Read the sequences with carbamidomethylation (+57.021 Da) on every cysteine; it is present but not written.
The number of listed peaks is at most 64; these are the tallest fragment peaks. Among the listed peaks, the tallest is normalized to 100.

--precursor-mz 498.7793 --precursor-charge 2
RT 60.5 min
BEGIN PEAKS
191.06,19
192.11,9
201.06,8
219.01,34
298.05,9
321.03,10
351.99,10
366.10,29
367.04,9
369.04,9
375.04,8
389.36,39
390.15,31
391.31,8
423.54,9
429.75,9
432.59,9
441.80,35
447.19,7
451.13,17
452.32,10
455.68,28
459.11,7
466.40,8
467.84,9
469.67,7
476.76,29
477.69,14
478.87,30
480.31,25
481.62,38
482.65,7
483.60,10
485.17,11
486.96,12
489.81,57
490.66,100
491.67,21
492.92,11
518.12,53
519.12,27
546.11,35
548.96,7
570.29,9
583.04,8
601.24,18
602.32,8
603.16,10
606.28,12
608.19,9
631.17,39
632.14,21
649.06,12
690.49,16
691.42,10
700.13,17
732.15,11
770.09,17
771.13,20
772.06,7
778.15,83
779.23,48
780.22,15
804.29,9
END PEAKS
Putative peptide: FAFLETIR
Conf.: 98%
Modified residues: none; Formula: C48H73N11O12; Precursor mass error: +0.0 ppm; Bonds covered: 4 of 7; Order taken from the database: F1-A2, T6-R8
Annotation: a2 at 191.06, b2-H2O at 201.06, b2 at 219.01, b3 at 366.10, b3 isotope at 367.04, y3 or y6 2+ at 389.36, p-H2O 2+ at 489.81, p-NH3 2+ at 490.66, y4 at 518.12, b5 at 608.19, y5 at 631.17, y6 at 778.15, y6 isotope at 779.23, b7-H2O at 804.29

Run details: Protease: trypsin. Fragmentation | CID. Fragment tolerance: 0.5 m/z.